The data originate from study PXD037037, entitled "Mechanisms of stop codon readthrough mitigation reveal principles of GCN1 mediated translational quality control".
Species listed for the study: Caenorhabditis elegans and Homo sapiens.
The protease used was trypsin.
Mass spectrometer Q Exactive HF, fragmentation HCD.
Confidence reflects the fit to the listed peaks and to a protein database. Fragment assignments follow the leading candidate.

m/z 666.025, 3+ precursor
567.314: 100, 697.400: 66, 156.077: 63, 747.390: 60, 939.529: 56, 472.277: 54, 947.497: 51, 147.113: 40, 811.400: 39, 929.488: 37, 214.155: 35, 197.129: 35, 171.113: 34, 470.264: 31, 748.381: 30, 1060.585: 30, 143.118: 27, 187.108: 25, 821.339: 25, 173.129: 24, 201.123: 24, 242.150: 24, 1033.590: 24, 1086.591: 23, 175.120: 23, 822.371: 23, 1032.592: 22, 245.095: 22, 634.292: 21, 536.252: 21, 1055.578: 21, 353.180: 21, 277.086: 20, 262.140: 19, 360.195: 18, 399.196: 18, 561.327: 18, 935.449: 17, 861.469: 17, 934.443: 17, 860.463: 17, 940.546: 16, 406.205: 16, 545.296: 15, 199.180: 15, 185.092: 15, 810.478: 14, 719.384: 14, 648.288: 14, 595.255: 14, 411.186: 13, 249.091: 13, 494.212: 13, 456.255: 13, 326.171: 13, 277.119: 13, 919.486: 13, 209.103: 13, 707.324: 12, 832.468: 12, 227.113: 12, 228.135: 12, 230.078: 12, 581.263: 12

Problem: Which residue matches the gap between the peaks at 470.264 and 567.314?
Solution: The difference is 97.050, which corresponds to proline (P), residue mass 97.053.

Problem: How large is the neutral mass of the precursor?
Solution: Applying (m/z − 1.00728) × 3 yields 1995.053 Da.

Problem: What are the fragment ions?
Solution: y1 (147.113), y3²⁺ (187.108), y4 (470.264), y5 (567.314), y7 (811.400), y7²⁺ (406.205), b4 (456.255), b7 (697.400), b8 (810.478), b9 (939.529), b10 (1086.591), internal-LAG (242.150), internal-PM[Oxidation]PPP (536.252)

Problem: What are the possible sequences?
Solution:
#1 RIADLAGIEFVPM[Oxidation]PPPEK (near certain)

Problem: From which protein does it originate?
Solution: Major facilitator superfamily (MFS) profile domain-containing protein (C46C2.2, Q18655, Caenorhabditis elegans), residues 263 to 280.